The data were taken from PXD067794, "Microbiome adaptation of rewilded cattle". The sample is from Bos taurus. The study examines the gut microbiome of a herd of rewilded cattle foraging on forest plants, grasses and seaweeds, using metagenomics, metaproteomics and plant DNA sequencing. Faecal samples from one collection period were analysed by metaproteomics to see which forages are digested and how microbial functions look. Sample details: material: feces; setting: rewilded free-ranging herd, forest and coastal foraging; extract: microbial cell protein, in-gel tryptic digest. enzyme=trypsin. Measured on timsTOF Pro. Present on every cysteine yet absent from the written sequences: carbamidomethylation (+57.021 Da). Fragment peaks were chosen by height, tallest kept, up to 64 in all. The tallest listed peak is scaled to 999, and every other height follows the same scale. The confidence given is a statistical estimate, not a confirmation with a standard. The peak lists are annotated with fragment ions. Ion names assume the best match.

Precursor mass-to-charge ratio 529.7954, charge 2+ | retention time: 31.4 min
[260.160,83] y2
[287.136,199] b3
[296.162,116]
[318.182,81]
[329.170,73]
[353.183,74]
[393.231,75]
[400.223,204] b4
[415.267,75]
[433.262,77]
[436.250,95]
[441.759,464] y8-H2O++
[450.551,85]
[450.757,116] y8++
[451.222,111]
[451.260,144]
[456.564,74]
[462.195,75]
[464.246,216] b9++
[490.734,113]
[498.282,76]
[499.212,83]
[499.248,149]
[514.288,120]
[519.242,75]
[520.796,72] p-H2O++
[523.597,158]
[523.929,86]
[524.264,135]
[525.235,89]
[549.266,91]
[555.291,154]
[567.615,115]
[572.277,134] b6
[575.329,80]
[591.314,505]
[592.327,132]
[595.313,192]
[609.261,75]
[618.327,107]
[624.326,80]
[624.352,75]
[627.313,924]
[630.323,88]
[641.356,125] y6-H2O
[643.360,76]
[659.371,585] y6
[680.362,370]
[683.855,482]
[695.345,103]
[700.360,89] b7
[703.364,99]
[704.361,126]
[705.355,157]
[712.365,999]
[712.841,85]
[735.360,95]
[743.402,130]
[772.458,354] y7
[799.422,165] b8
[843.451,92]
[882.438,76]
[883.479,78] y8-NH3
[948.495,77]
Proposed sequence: SAQLGDKVQL (secure)
Formula: C45H79N13O16; Backbone bonds with an ion: 7 of 9; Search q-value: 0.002; Measured neutral mass: 1057.576 Da; Termini: one end was not made by the enzyme; Stretches of unproven order: S1-A2, G5-D6